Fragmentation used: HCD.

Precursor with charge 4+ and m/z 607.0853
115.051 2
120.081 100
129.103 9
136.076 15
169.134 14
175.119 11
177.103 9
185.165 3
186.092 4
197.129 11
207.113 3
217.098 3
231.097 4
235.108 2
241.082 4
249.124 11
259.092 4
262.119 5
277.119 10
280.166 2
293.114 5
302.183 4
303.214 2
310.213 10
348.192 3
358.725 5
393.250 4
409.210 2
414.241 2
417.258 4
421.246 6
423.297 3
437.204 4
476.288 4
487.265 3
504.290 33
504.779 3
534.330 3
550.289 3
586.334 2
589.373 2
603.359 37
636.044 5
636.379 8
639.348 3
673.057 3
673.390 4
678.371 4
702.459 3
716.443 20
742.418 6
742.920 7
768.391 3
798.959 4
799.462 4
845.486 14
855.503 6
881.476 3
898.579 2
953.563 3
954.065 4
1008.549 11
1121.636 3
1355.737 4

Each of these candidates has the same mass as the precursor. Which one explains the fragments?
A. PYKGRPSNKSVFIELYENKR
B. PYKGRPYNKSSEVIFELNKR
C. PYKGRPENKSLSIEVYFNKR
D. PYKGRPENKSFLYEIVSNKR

D fits best. b and y ion matches: 3 for A, 3 for B, 6 for C and 15 for D.

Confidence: 90%
What each peak is:
120.081 → immonium F
136.076 → immonium Y
175.119 → y1
207.113 → int(SF-CO)
217.098 → int(SF-H2O)
235.108 → int(SF)
293.114 → int(YE)
302.183 → y5^2
303.214 → y2
348.192 → int(SFL)
358.725 → y6^2
414.241 → y7-H2O^2
417.258 → y3
476.288 → int(KSFL)
487.265 → y4-NH3
504.290 → y4
504.779 → y8^2
586.334 → y5-NH3
603.359 → y5
678.371 → y11^2
716.443 → y6
742.418 → y12^2
742.920 → y12^2+i
845.486 → y7
1008.549 → y8
1121.636 → y9
1355.737 → y11